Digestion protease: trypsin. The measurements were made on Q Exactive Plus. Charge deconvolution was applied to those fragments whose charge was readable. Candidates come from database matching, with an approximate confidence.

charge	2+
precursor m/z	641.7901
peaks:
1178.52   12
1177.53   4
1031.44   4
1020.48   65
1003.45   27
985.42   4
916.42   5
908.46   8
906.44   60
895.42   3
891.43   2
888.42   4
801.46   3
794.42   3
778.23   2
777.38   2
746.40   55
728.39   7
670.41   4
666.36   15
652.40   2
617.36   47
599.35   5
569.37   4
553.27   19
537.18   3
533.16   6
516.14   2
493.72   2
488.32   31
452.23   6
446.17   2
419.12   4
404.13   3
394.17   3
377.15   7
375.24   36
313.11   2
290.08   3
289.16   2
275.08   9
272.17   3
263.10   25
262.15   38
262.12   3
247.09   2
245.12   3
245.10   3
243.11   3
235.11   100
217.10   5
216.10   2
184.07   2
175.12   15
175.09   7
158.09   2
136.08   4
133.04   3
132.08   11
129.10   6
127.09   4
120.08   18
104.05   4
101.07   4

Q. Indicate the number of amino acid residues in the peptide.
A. 10 amino acid residues.

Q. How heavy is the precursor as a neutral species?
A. It comes to 1281.566 Da, via (m/z − 1.00728) × 2.

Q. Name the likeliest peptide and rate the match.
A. DFNC[Carbamidomethyl]EEIISR
Estimated probability: 99%

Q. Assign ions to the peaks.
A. F immonium 120.08, C(cam) immonium 133.04, y1-NH3 158.09, y1 175.12, a2 235.11, y2-NH3 245.12, internal NC[Carbamidomethyl]-CO 247.09, internal FN 262.12, y2 262.15, b2 263.10, internal NC[Carbamidomethyl] 275.08, internal C[Carbamidomethyl]E 290.08, y3 375.24, b3 377.15, internal NC[Carbamidomethyl]E 404.13, internal C[Carbamidomethyl]EE 419.12, y4 488.32, internal NC[Carbamidomethyl]EE 533.16, b4 537.18, y5-H2O 599.35, y5 617.36, y6-H2O 728.39, y6 746.40, b6-NH3 778.23, y7-H2O 888.42, y7 906.44, y8-NH3 1003.45, y8 1020.48